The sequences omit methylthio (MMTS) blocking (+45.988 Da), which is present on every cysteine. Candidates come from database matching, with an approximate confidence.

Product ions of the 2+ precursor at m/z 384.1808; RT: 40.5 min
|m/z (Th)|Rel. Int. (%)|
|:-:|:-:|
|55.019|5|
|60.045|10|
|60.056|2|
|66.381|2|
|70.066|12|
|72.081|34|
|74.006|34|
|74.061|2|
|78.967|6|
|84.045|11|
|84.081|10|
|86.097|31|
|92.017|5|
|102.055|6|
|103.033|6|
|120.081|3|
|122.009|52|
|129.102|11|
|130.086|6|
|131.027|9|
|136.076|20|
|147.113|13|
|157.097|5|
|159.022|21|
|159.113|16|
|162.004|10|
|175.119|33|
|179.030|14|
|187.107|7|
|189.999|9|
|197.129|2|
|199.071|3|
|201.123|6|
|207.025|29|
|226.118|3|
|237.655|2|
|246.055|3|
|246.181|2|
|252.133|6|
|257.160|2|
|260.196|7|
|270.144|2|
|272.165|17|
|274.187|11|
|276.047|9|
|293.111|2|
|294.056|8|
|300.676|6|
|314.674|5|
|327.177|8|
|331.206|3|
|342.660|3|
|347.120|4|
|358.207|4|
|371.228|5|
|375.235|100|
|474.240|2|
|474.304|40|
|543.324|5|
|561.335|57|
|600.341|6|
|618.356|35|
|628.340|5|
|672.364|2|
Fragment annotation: 60.045 = Imm-S; 72.081 = Imm-V; 74.061 = Imm-T; 122.009 = a1; 159.113 = internal-SV-CO; 175.119 = y1; 179.030 = a2; 187.107 = internal-SV; 201.123 = internal-VT; 207.025 = b2; 237.655 = y4++; 257.160 = y2-NH3; 272.165 = y5-H2O++; 274.187 = y2; 276.047 = b3-H2O; 294.056 = b3; 300.676 = y6-H2O++; 358.207 = y3-NH3; 375.235 = y3; 474.304 = y4; 543.324 = y5-H2O; 561.335 = y5; 600.341 = y6-H2O; 618.356 = y6
Proposed sequence: CGSVTVR
Estimated probability: 99%
Formula: C29H54N10O10S2 | Mass error: +0.6 ppm | Protein match: Small ribosomal subunit protein uS5 (RPS2, P25443) | Residues: 162-168 | Residues whose order the peaks leave open: none

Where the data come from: The sample is from Saccharomyces cerevisiae. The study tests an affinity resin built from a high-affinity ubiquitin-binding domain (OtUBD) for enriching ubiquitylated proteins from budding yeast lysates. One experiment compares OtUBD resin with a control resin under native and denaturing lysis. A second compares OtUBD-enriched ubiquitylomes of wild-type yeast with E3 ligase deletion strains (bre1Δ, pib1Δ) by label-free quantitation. The sample: material: whole cell lysate, affinity pulldown eluate; medium: YPD; time: mid-exponential phase. For digestion, trypsin was used. Mass spectrometer: Q Exactive.